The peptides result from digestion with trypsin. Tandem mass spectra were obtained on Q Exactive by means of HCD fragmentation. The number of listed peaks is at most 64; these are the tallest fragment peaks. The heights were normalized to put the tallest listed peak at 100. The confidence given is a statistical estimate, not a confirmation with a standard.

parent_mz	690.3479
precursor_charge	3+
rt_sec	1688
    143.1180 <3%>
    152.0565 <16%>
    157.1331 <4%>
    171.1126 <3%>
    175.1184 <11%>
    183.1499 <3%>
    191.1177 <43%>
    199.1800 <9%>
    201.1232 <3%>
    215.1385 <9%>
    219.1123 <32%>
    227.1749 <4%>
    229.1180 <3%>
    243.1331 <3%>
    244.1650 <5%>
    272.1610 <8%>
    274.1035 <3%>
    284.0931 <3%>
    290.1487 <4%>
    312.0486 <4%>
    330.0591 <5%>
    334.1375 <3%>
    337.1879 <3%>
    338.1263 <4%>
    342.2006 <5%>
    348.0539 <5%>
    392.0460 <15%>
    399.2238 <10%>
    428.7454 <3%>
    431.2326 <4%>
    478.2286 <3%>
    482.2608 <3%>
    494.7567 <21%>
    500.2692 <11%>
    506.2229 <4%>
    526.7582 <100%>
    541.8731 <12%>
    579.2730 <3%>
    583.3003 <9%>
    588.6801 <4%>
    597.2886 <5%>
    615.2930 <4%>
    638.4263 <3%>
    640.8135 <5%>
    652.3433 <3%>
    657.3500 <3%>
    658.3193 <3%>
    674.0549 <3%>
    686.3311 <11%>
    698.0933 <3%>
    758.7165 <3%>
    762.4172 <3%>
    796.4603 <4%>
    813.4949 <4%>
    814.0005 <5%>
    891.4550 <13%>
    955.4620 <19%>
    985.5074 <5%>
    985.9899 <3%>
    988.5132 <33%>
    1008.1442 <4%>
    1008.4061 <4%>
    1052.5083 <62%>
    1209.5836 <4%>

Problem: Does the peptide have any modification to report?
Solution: The answer is yes: oxidation on M18.

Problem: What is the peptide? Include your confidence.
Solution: AFADTGLLDIPPAAHAWM(ox)R
Probability: 98%

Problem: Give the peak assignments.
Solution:
143.1180: int GL-CO
171.1126: int GL
175.1184: y1
191.1177: a2
199.1800: int LL-CO
201.1232: int LD-CO
219.1123: b2
227.1749: int LL
229.1180: int LD
272.1610: int TGL
274.1035: int DTG
290.1487: b3
334.1375: int FAD
337.1879: int PPAA
342.2006: int LLD
399.2238: int GLLD
478.2286: y8²⁺
494.7567: y9-CH4SO²⁺
506.2229: b5
526.7582: y9²⁺
579.2730: y4
583.3003: y10²⁺
640.8135: y11²⁺
658.3193: b7-H2O
891.4550: y8-CH4SO
955.4620: y8
988.5132: y9-CH4SO
1052.5083: y9

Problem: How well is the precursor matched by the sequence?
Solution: The m/z calculates to 690.3473, so the error is +0.9 ppm.

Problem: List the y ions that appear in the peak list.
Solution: y1, y4, y8, y9, y10 and y11.

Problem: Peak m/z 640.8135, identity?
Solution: The peak at m/z 640.8135 is y11²⁺: the last 11 residues (DIPPAAHAWMR), charge 2+.

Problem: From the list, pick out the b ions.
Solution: b2, b3 and b5.